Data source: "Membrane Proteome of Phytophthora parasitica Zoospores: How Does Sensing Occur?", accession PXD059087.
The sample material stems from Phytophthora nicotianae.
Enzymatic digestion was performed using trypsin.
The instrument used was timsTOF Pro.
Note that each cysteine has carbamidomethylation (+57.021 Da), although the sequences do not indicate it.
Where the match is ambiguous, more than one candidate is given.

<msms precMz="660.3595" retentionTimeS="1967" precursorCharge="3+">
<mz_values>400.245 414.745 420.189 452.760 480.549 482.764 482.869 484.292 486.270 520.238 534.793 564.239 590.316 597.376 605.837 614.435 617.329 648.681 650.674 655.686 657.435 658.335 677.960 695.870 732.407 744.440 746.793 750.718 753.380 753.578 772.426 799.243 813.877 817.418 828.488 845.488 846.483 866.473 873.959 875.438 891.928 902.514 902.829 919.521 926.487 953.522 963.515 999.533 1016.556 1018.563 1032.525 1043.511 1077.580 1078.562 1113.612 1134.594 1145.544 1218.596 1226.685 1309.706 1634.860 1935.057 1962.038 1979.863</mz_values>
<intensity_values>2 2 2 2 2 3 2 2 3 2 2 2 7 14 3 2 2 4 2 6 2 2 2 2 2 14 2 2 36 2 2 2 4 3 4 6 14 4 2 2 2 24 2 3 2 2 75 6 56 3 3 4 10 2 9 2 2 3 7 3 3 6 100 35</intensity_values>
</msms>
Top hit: LRDVLFTGNPIYENLSK
Reliability: confident
Other contenders: -
Modifications: none; Chemical formula: C90H143N23O27; Calculated monoisotopic mass: 1978.0524 Da; Mass error: +2.2 ppm; Share of listed intensity explained: 50%
Annotated peaks: internal FTGN at 420.189; b4 at 484.292; internal IYEN at 520.238; y5 at 590.316; b5 at 597.376; b6 at 744.440; y6 at 753.380; b7 at 845.488; y7 at 866.473; b8 at 902.514; y8 at 963.515; b9-NH3 at 999.533; b9 at 1016.556; b10 at 1113.612; y10 at 1134.594; y11-NH3 at 1218.596; b11 at 1226.685